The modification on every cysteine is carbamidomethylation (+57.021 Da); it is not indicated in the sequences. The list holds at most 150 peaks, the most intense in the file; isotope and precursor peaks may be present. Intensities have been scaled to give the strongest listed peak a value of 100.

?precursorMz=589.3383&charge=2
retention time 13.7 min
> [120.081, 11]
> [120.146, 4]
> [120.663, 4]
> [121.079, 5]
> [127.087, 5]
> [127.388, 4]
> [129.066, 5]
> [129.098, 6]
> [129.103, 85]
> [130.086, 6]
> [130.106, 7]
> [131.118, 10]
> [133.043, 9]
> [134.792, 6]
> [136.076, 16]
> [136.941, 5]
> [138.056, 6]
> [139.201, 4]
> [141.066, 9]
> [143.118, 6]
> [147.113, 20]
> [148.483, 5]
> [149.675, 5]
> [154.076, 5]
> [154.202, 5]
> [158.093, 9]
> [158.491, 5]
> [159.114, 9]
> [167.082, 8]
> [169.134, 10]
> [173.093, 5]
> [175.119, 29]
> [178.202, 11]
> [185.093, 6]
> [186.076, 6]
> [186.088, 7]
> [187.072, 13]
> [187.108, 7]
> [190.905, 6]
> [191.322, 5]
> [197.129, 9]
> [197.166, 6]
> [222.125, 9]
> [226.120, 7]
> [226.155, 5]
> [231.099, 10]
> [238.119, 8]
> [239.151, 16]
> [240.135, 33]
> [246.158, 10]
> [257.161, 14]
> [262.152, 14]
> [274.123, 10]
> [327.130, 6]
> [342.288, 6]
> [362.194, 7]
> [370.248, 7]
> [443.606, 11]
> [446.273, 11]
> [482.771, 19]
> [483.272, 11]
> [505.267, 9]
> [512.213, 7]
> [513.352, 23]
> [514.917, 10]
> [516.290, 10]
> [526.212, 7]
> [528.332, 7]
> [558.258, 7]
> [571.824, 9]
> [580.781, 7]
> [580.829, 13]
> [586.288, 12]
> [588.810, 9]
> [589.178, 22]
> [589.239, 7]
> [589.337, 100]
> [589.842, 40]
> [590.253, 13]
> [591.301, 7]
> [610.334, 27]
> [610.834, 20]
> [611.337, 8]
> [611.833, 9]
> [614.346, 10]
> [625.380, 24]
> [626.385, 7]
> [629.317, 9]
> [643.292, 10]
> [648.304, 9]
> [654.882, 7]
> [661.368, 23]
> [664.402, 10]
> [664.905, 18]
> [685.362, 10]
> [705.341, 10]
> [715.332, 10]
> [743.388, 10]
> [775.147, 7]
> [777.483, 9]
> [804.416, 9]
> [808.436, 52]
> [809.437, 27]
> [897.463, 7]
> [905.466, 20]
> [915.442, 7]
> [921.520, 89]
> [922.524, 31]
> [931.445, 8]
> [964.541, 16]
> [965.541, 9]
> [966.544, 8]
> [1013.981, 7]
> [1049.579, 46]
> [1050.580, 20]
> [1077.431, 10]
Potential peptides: {"KQIFTNTVAR": "99%"}
Modified residues: none; Chemical formula: C52H88N16O15; Theoretical neutral mass: 1176.6615 Da; Error: +0.5 ppm; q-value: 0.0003; Protein match: A-kinase anchor protein 11 (AKAP11, Q9UKA4); Position in protein: 636-645; Protein's organism: Homo sapiens; Residues the ladder does not order: T5-N6, T7-V8
Assigned peaks: [(589.34, "precursor²⁺"), (921.52, "y8"), (808.44, "y7"), (1049.58, "y9"), (589.84, "precursor²⁺+i"), (240.14, "b2-NH3"), (922.52, "y8+i"), (175.12, "y1"), (809.44, "y7+i"), (661.37, "y6"), (1050.58, "y9+i"), (239.15, "b2-H2O"), (257.16, "b2"), (580.83, "precursor-NH3²⁺"), (120.08, "Imm-F"), (446.27, "y4"), (516.29, "y9-H2O²⁺"), (246.16, "y2"), (158.09, "y1-NH3"), (370.25, "b3")]

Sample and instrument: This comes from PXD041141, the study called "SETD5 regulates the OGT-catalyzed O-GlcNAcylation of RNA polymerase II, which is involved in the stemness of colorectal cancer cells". The sample under study is from Homo sapiens. Sample details: strain: HEK293T; material: cells, anti-FLAG immunoprecipitate (SETD5 gel band); genotype: Flag-SETD5 and OGT overexpression; treatment: Thiamet-G (OGA inhibitor); extract: anti-FLAG immunoprecipitation, in-gel tryptic digest. Digest: trypsin. Tandem mass spectra were obtained on Orbitrap Fusion Lumos by means of HCD fragmentation.